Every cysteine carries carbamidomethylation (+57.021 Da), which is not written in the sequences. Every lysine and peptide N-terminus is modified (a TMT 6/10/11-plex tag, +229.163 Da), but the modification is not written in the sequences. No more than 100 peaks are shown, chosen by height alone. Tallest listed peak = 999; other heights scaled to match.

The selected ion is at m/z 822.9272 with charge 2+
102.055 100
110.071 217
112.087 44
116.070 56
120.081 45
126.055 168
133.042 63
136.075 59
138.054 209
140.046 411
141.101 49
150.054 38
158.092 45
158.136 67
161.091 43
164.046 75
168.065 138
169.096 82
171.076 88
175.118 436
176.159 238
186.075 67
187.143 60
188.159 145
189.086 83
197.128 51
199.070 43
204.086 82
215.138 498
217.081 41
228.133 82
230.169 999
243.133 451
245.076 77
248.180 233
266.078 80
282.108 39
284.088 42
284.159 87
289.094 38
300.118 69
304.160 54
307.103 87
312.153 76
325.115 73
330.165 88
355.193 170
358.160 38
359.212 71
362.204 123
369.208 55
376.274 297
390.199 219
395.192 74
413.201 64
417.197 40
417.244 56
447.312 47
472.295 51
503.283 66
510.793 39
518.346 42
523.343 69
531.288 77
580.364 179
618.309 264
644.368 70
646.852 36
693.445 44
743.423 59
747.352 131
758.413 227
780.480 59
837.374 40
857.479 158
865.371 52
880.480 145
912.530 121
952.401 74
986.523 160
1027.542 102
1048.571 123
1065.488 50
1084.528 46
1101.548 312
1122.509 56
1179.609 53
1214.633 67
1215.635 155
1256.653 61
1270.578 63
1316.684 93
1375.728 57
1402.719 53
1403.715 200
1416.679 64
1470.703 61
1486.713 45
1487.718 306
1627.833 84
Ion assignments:
376.274	y1
523.343	y2
580.364	y3
693.445	y4
780.480	y5
1027.542	y7
390.199	b1
503.283	b2
618.309	b3
865.371	b5
952.401	b6
1065.488	b7
1122.509	b8
362.204	a1
837.374	a5
120.081	imm. F
133.042	imm. C(cam)
230.169	tag ion
Top candidate: CLDSCSLGFK
Reliability: 90%
PTMs: only the fixed ones
Elemental formula: C65[13C]8H119N15[15N]2O21S2
Theoretical neutral mass: 1643.8417 Da
Intensity explained: 24%
Backbone bonds with an ion: 8 of 9
From protein: EGF-like domain-containing protein (NEMVEDRAFT_v1g216821, A7SSL3)
Protein positions: 396-405
Taxon: Nematostella vectensis
Measured neutral mass: 1643.840 Da
Residues the ladder does not order: S4-C5

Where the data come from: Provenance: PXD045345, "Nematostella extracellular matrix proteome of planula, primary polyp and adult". Biological source: Nematostella vectensis. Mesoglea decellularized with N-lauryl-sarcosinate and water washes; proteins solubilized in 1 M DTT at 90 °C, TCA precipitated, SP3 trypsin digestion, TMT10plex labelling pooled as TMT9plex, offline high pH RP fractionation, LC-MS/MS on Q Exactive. Recorded for this sample: material: decellularized mesoglea (extracellular matrix). enzyme=trypsin. The data come from Q Exactive.